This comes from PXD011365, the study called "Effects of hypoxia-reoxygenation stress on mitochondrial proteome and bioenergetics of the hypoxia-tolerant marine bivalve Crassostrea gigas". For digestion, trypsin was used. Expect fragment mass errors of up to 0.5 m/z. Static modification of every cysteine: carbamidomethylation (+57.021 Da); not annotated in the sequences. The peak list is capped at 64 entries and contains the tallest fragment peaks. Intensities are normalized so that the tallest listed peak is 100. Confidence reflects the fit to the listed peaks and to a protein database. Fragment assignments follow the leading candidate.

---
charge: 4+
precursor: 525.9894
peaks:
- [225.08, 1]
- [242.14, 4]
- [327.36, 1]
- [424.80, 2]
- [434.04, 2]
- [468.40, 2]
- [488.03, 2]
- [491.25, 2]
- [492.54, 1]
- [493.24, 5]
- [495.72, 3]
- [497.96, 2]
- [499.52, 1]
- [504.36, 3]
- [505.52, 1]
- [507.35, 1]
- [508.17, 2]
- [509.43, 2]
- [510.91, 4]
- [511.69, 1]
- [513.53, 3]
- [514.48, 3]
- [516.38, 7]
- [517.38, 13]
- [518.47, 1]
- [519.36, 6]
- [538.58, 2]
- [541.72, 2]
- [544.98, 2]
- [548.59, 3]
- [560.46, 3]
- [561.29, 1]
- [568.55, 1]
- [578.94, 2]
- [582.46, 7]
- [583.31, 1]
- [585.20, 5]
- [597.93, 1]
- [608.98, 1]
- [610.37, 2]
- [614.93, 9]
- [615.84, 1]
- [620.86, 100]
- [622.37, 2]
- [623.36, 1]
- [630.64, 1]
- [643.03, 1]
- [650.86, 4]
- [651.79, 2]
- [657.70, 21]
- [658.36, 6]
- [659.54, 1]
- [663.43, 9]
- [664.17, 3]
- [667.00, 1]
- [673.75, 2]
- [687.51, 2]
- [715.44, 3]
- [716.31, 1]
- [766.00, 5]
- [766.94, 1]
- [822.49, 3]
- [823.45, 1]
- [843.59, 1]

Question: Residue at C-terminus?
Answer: R = arginine.

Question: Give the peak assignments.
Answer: 650.86 y10++; 715.44 y11++ +E; 766.00 y12++ +T; 822.49 y13++ +L; 620.86 y15+++ +DT; 663.43 y16+++ +Q; 242.14 b2 +LQ; 614.93 y15-H2O+++ or y9++; 657.70 y16-H2O+++ or y16-NH3+++

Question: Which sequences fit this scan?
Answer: {"LQDTLTEAEDHRQNCDR": "confident, 99%"}